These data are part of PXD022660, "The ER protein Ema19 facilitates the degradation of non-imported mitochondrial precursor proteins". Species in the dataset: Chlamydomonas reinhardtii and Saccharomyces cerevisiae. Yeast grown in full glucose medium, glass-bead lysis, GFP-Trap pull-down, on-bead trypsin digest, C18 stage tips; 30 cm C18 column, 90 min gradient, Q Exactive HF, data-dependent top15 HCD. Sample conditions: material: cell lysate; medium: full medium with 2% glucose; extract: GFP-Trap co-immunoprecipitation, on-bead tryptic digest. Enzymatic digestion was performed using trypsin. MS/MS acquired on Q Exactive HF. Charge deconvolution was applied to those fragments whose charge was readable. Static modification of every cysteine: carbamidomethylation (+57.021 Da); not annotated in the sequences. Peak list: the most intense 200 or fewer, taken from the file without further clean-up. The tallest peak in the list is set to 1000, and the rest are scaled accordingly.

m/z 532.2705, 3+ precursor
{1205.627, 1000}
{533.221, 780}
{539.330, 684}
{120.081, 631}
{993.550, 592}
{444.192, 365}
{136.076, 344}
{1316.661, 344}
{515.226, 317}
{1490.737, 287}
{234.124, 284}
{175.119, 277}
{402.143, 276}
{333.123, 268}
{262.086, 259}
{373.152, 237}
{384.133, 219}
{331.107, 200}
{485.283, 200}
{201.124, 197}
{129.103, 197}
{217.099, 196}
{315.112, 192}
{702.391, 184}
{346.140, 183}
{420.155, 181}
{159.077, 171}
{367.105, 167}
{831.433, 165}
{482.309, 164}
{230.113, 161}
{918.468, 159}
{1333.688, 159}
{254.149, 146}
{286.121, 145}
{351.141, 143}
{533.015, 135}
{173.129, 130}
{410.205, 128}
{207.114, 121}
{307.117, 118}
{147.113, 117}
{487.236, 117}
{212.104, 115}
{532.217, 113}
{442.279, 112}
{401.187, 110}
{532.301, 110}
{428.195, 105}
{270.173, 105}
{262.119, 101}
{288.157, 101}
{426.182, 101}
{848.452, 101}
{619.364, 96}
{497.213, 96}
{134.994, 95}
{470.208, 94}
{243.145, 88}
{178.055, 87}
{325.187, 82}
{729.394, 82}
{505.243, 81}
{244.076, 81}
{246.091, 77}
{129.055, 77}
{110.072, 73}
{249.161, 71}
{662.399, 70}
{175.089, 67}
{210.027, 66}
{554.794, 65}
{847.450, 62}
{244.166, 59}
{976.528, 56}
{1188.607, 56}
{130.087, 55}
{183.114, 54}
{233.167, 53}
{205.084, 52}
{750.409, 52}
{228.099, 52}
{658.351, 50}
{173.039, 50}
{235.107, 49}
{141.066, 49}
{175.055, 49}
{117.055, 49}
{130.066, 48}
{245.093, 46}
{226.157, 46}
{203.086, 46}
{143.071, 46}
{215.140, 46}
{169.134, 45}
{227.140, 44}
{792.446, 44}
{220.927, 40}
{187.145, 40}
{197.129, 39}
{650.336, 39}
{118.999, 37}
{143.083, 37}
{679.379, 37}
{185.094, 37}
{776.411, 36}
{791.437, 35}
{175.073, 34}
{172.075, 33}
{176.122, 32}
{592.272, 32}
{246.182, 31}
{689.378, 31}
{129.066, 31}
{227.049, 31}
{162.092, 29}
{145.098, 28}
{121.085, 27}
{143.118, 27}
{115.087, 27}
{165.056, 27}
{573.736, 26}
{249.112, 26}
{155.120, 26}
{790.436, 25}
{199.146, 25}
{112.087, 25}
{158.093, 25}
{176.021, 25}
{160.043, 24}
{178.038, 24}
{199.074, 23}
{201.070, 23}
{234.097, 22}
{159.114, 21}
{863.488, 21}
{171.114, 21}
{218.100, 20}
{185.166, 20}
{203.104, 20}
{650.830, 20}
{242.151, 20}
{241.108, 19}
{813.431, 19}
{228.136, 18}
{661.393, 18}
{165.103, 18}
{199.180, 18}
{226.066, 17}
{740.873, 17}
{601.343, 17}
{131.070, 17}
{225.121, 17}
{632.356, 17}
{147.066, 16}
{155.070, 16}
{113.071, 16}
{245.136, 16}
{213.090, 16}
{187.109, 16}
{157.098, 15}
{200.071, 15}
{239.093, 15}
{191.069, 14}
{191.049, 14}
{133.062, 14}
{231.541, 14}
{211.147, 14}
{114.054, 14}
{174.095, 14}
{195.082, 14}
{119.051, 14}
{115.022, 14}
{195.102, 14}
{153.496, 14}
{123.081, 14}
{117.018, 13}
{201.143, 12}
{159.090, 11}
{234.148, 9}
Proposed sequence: NFQPDTGRLEVYR
Conf.: toss-up, 60%
Alternatives: NFQPDTGRIEVYR - long shot, 35%
These differ only by I and L, which have the same mass.
Identified fragments (top candidate):
- 175.12: y1
- 679.38: y5
- 993.55: y8
- 554.79: y9^2+
- 1205.63: y10
- 1333.69: y11
- 262.12: b2
- 487.24: b4
- 158.09: y1-17
- 976.53: y8-17
- 1188.61: y10-17
- 1316.66: y11-17
- 245.09: b2-17
- 373.15: b3-17
- 470.21: b4-17
- 234.12: a2
- 112.09: imm(R-17)
- 120.08: imm(F)
- 136.08: imm(Y)
- 121.09: imm(F) M+1
- 176.12: y1 M+1